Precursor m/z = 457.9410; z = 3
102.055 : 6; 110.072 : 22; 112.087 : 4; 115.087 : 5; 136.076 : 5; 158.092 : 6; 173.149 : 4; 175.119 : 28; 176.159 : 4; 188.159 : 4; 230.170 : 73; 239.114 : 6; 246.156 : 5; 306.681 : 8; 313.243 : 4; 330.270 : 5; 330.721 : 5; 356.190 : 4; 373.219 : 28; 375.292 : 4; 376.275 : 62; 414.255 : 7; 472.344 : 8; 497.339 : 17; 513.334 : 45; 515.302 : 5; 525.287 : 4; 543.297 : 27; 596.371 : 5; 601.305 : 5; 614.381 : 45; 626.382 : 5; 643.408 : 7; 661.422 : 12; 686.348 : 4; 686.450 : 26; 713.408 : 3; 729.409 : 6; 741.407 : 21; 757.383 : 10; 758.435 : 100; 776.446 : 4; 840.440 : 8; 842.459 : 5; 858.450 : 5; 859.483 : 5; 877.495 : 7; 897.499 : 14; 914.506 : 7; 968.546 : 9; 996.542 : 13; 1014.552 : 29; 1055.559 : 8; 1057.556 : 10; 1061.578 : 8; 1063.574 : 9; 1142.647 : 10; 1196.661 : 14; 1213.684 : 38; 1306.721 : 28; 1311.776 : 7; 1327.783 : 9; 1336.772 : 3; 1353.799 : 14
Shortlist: {"[TMT6plex]-KREDTHK[TMT6plex]": "95%"}
PTMs: a TMT 6/10/11-plex tag on the N-terminus and a TMT 6/10/11-plex tag on K7
Formula: C53[13C]8H104N16[15N]2O17
Share of listed intensity explained: 55%
Source protein: Small ribosomal subunit protein uS7 (rpsG, P66615)
Residues: 137-143
Protein's organism: Staphylococcus aureus
Order not fixed by the main ion series: none
Explained peaks:
102.055 : 6 "E immonium"; 110.072 : 22 "H immonium"; 112.087 : 4 "R-NH3 immonium"; 115.087 : 5 "unassigned"; 136.076 : 5 "unassigned"; 158.092 : 6 "unassigned"; 173.149 : 4 "unassigned"; 175.119 : 28 "unassigned"; 176.159 : 4 "unassigned"; 188.159 : 4 "unassigned"; 230.170 : 73 "tag ion"; 239.114 : 6 "internal TH"; 246.156 : 5 "unassigned"; 306.681 : 8 "unassigned"; 313.243 : 4 "unassigned"; 330.270 : 5 "a1"; 330.721 : 5 "unassigned"; 356.190 : 4 "unassigned"; 373.219 : 28 "unassigned"; 375.292 : 4 "unassigned"; 376.275 : 62 "y1"; 414.255 : 7 "unassigned"; 472.344 : 8 "unassigned"; 497.339 : 17 "b2-NH3"; 513.334 : 45 "y2"; 515.302 : 5 "unassigned"; 525.287 : 4 "unassigned"; 543.297 : 27 "unassigned"; 596.371 : 5 "y3-H2O"; 601.305 : 5 "unassigned"; 614.381 : 45 "y3"; 626.382 : 5 "b3-NH3"; 643.408 : 7 "b3"; 661.422 : 12 "unassigned"; 686.348 : 4 "unassigned"; 686.450 : 26 "unassigned"; 713.408 : 3 "unassigned"; 729.409 : 6 "y4"; 741.407 : 21 "b4-NH3"; 757.383 : 10 "unassigned"; 758.435 : 100 "b4"; 776.446 : 4 "unassigned"; 840.440 : 8 "y5-H2O"; 842.459 : 5 "b5-NH3"; 858.450 : 5 "y5"; 859.483 : 5 "b5"; 877.495 : 7 "unassigned"; 897.499 : 14 "unassigned"; 914.506 : 7 "unassigned"; 968.546 : 9 "a6"; 996.542 : 13 "b6"; 1014.552 : 29 "y6"; 1055.559 : 8 "unassigned"; 1057.556 : 10 "unassigned"; 1061.578 : 8 "unassigned"; 1063.574 : 9 "unassigned"; 1142.647 : 10 "unassigned"; 1196.661 : 14 "unassigned"; 1213.684 : 38 "unassigned"; 1306.721 : 28 "unassigned"; 1311.776 : 7 "unassigned"; 1327.783 : 9 "unassigned"; 1336.772 : 3 "unassigned"; 1353.799 : 14 "unassigned"

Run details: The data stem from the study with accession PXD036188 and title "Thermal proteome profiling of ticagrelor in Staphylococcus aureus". The sample is from Staphylococcus aureus. Recorded for this sample: tmt mix: ticagrelor doses and temperatures (2D thermal proteome profiling). enzyme=trypsin. For these measurements the instrument was Q Exactive.